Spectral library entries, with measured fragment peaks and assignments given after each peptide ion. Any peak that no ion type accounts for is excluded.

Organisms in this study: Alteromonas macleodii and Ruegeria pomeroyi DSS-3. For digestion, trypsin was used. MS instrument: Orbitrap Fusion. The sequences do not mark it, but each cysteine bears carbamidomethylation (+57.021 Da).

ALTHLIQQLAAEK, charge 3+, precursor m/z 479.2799
    157.1331|71 (a(2))
    185.1283|34 (b(2))
    201.0867|14 (int AE)
    239.1133|58 (int TH)
    242.1490|10 (int IQ)
    251.1490|10 (int HL)
    258.1446|35 (y(2)-H2O)
    272.1244|10 (int AAE)
    276.1549|27 (y(2))
    347.1918|43 (y(3))
    352.1967|48 (int LTH)
    385.2138|15 (y(7)-H2O^2)
    405.2227|10 (b(4)-H2O)
    418.2289|100 (y(4))
    423.2339|27 (b(4))
    465.2789|15 (int LTHL)
    508.3237|24 (a(5))
    531.3130|44 (y(5))
    536.3181|60 (b(5))
    642.3452|25 (y(6)-NH3)
    649.4003|37 (b(6))
    659.3715|18 (y(6))
    770.4045|11 (y(7)-NH3)
    777.4664|18 (b(7))
    787.4298|9 (y(7))
    900.5178|9 (y(8))
    905.5168|13 (b(8))
    1013.6052|12 (y(9))
Conf.: near certain, 99%

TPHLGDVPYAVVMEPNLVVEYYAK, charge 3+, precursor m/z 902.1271
    171.1131|20 (a(2))
    197.1285|14 (int VP)
    212.1029|42 (int PN)
    218.1501|15 (y(2))
    235.1207|20 (int PH)
    325.1869|42 (int PNL)
    332.1627|17 (int PYA)
    381.2138|17 (y(3))
    409.2145|27 (b(8)^2)
    424.2546|24 (int PNLV)
    526.2641|62 (b(10)^2)
    544.2771|21 (y(4))
    575.7963|29 (b(11)^2)
    598.3216|16 (y(10)^2)
    673.3184|27 (y(5))
    720.3690|43 (b(7))
    772.3857|45 (y(6))
    871.4564|22 (y(7))
    952.4855|20 (a(9))
    980.4810|19 (b(9))
    1051.5205|80 (b(10))
    1150.5881|52 (b(11))
    1195.6338|100 (y(10))
    1249.6642|15 (b(12))
    1324.6738|24 (y(11))
    1455.7198|31 (y(12))
Conf.: near certain, 99%

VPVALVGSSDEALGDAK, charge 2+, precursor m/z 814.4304
    169.1331|59 (a(2))
    197.1281|83 (b(2))
    218.1493|23 (y(2))
    268.1650|78 (int PVA)
    296.1958|18 (b(3))
    339.2385|17 (a(4))
    367.2330|51 (b(4))
    381.2485|55 (int PVAL)
    390.1966|26 (y(4))
    452.3224|24 (a(5))
    480.3179|60 (b(5))
    503.2823|18 (y(5))
    574.3207|15 (y(6))
    703.3605|15 (y(7))
    1049.4741|100 (y(11))
    1148.5417|56 (y(12))
    1261.6138|25 (y(13))
    1332.6674|40 (y(14))
Conf.: near certain, 99%

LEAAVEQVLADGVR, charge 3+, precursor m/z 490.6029
    157.1335|7 (int LA-CO)
    158.0920|10 (y(1)-NH3)
    175.1187|35 (y(1))
    185.1283|7 (int LA)
    185.1644|6 (int VL-CO)
    201.0866|5 (int EA)
    213.1594|5 (int VL)
    215.1387|23 (a(2))
    229.1163|8 (int VE)
    240.0972|10 (int EQ-H2O)
    242.1492|9 (int AAV)
    243.1332|24 (b(2))
    258.1079|11 (int EQ)
    272.1240|12 (int EAA)
    300.1545|6 (int AVE)
    314.1707|24 (b(3))
    331.2081|100 (y(3))
    357.1754|11 (int VEQ)
    371.1911|17 (int EAAV)
    385.2076|24 (b(4))
    429.2062|6 (y(4)-NH3)
    446.2355|36 (y(4))
    456.2840|8 (a(5))
    484.2766|22 (b(5))
    517.2722|96 (y(5))
    613.3198|14 (b(6))
    630.3551|92 (y(6))
    729.4244|26 (y(7))
    741.3759|17 (b(7))
    840.4476|6 (b(8))
Conf.: near certain, 99%